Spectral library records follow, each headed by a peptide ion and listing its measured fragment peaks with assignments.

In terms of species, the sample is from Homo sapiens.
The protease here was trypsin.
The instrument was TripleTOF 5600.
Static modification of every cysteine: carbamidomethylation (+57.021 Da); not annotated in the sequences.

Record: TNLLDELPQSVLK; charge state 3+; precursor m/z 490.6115
"86.095","37" = Imm-L/I;"104.052","11";"136.075","11";"147.116","9";"187.104","13"
"215.094","9";"216.095","17" = b2;"217.133","9";"226.118","11";"260.195","13" = y2
"283.148","11";"298.110","9";"312.184","9";"325.177","17";"328.175","11"
"329.178","27" = b3;"336.204","18" = y6++;"357.194","9";"373.169","16";"387.188","9"
"412.190","16";"413.225","9";"438.272","13";"442.270","9" = b4;"446.297","13" = y4
"485.258","11";"487.182","9";"521.259","11";"524.276","9";"525.263","9"
"525.317","11";"543.277","11";"557.297","17" = b5;"574.369","9";"584.369","52"
"584.385","74";"593.321","9";"614.336","9";"624.306","15";"642.327","12"
"650.342","9";"658.330","9";"661.221","11";"661.266","17";"663.248","10"
"668.333","13" = b6-H2O;"671.379","17";"671.405","100" = y6;"671.443","13";"686.341","28" = b6
"697.465","36";"754.434","9";"758.355","6";"773.400","6";"805.438","12"
"811.411","6";"828.478","17";"828.518","13";"893.376","5";"904.460","7"
"913.532","4" = y8;"938.476","4";"954.428","4";"985.482","6"
Posterior probability: 99%

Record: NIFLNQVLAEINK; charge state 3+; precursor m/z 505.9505
"86.094","29" = Imm-L/I;"200.132","29";"201.122","21";"226.076","16";"226.114","21"
"228.131","45" = b2;"233.165","33";"243.134","16" = int(EI);"261.156","21" = y2;"311.169","13"
"314.165","18";"356.200","12";"357.173","18" = int(EIN);"359.193","21";"374.242","21" = y3
"375.195","18" = b3;"376.190","12";"485.247","15";"488.284","30" = b4;"489.247","17"
"503.272","37";"556.314","12" = y5-H2O;"574.317","100" = y5;"602.319","17" = b5;"603.329","21"
"619.334","12";"687.387","58";"687.410","91" = y6;"687.431","29";"696.316","8"
"713.367","17" = b6-NH3;"714.406","8";"726.357","8";"729.384","9";"730.385","25" = b6
"733.367","8";"767.408","8";"786.479","33" = y7;"897.483","8";"915.503","8"
"931.508","9";"1028.538","13";"1029.572","8";"1044.570","8"
Posterior probability: 99%

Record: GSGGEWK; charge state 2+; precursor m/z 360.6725
"84.083","4";"99.054","8";"117.067","12" = a2;"129.103","7" = y1-H2O;"130.085","5" = y1-NH3
"145.062","14" = b2;"147.115","7" = y1;"159.091","3" = Imm-W;"175.120","4";"216.099","4"
"244.094","7";"270.154","4";"280.127","3" = y5-NH3++;"288.650","5";"304.160","5"
"311.155","5";"314.150","12";"316.173","5";"323.151","4" = y6-H2O++;"323.652","6"
"329.186","3";"332.153","6" = y6++;"332.171","5";"333.193","29" = y2;"343.149","6"
"343.162","4";"344.158","7";"351.665","35" = prec-H2O++;"353.116","5";"370.128","6" = b5-H2O
"388.144","4" = b5;"430.170","6" = int(GGEW);"444.206","3";"444.235","10";"462.229","13" = y3
"462.252","4";"472.208","5";"492.256","3";"524.242","3";"529.204","4"
"540.255","6";"556.221","5" = b6-H2O;"558.283","3";"559.252","19" = y5-NH3;"559.271","8"
"574.222","5" = b6;"576.253","27";"576.262","21";"576.280","100" = y5;"577.297","7"
"587.256","3";"607.306","4";"628.248","4";"628.271","5";"628.296","4"
"645.294","9" = y6-H2O;"663.299","3" = y6;"663.330","3";"674.262","4";"674.315","3"
Posterior probability: 85%